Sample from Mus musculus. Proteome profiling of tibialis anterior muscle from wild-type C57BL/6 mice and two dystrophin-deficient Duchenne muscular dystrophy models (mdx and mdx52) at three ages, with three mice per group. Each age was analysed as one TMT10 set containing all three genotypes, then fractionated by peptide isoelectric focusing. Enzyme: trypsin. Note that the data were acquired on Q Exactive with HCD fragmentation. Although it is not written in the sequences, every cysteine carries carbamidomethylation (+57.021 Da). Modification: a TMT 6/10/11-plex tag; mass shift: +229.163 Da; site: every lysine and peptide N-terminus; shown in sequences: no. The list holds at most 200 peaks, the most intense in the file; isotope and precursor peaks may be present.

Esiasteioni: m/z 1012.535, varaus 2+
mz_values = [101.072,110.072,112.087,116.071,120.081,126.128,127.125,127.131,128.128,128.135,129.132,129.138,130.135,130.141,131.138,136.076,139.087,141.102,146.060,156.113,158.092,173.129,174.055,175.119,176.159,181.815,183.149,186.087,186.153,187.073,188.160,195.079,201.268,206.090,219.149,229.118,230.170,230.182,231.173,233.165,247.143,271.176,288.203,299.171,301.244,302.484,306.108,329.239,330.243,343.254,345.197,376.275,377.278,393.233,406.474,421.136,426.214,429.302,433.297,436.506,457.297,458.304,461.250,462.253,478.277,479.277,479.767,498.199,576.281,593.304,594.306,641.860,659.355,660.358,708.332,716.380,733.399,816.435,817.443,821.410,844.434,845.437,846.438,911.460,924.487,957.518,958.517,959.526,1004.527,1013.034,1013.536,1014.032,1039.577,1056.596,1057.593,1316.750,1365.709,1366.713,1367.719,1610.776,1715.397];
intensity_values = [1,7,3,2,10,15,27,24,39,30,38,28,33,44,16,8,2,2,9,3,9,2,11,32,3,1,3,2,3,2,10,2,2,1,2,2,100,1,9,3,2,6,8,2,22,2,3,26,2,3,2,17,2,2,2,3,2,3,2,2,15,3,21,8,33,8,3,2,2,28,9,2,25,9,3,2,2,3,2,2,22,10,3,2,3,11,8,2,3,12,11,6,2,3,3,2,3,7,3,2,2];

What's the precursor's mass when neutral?
By the relation M = (m/z − 1.00728) × 2, M is 2023.055 Da.

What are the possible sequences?
* VQSDGQIVFIDDW(+3.99)IR | probable

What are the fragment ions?
- cleaved tag, 230.170
- tag reporter, 130.141
- tag reporter, 128.128
- tag reporter, 129.132
- y3+, 478.277
- tag reporter, 130.135
- y1+, 175.119
- tag reporter, 128.135
- y4+, 593.304
- tag reporter, 129.138
- tag reporter, 127.125
- b1+, 329.239
- b4+, 659.355
- tag reporter, 127.131
- a1+, 301.244
- b6+, 844.434
- y3-NH3+, 461.250
- tag reporter, 131.138
- tag reporter, 126.128
- b2+, 457.297
- b7+, 957.518
- immonium F, 120.081
- b6+ isotope, 845.437
- cleaved tag isotope, 231.173
- b4+ isotope, 660.358
- y1-NH3+, 158.092
- y4+ isotope, 594.306
- y3+ isotope, 479.277
- y3-NH3+ isotope, 462.253
- y2+, 288.203
- b7+ isotope, 958.517
- y2-NH3+, 271.176
- y11+, 1365.709
- immonium R-NH3, 112.087
- b6+ 2nd isotope, 846.438
- b2+ isotope, 458.304
- b8+, 1056.596
- int DW(+3.99), 306.108
- int DDW(+3.99), 421.136
- y5+, 708.332
- b8+ isotope, 1057.593
- a2+, 429.302
- int VF, 247.143
- b7+ 2nd isotope, 959.526
- y4-NH3+, 576.281
- y6+, 821.410
- b1+ isotope, 330.243
- b5+, 716.380
- int ID, 229.118
- b10+, 1316.750
- int VF-CO, 219.149
- int GQ, 186.087
- int GQI, 299.171
- immonium Q, 101.072

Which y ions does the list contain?
y1, y2, y3, y4, y5, y6 and y11.

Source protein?
ATP-dependent RNA helicase A (Dhx9, O70133), residues 1077 to 1091.

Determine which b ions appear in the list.
b1, b2, b4, b5, b6, b7, b8 and b10.